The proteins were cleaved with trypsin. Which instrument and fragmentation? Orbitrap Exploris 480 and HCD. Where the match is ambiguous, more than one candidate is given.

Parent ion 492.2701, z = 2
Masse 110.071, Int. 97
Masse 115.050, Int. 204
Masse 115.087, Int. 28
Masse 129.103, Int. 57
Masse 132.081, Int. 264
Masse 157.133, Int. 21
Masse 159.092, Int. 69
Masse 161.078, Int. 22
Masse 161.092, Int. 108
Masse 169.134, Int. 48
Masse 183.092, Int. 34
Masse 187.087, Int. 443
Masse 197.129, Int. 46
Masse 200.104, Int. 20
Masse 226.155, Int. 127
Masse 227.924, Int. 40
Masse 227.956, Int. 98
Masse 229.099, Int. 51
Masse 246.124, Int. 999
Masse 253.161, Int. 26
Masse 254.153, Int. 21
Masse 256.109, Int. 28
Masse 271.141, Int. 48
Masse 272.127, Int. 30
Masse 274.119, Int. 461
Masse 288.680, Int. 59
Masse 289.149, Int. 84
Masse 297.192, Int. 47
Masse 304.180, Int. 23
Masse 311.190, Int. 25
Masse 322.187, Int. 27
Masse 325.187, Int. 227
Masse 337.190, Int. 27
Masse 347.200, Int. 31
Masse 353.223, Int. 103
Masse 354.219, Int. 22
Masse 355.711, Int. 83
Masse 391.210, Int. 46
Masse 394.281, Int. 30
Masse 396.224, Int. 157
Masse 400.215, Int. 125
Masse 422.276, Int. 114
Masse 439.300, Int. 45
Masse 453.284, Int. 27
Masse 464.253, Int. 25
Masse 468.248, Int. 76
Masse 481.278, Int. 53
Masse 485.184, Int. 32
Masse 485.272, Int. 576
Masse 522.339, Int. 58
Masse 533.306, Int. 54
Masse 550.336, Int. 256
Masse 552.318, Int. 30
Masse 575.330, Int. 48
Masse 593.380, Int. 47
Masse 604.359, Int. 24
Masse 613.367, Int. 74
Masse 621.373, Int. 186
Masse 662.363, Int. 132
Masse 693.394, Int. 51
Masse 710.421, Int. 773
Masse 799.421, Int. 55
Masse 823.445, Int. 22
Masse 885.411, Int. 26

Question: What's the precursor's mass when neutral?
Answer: 982.526 Da, where the mass equals 2 times (m/z − 1.00728).

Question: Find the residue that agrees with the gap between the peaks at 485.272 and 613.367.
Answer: Observed difference: 128.095. Matching residue: lysine (K). Residue mass: 128.095.

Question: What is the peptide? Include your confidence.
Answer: SWPKPVQAA
P(correct): 99%

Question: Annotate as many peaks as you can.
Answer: immonium W (159.092), y2 (161.092), internal-PV-CO (169.134), internal-PV (197.129), internal-QA (200.104), internal-PK (226.155), a2 (246.124), b2-H2O (256.109), y3-H2O (271.141), y3-NH3 (272.127), b2 (274.119), y3 (289.149), internal-PVQ (325.187), y7-NH3^2+ (347.200), y7^2+ (355.711), internal-PVQA (396.224), internal-PKPV (422.276), internal-KPVQ (453.284), y5-NH3 (468.248), y5 (485.272), internal-PKPVQ (550.336), y6 (613.367), internal-PKPVQA (621.373), y7-NH3 (693.394), y7 (710.421), b7 (823.445)

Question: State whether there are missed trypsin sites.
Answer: Missed sites: 0.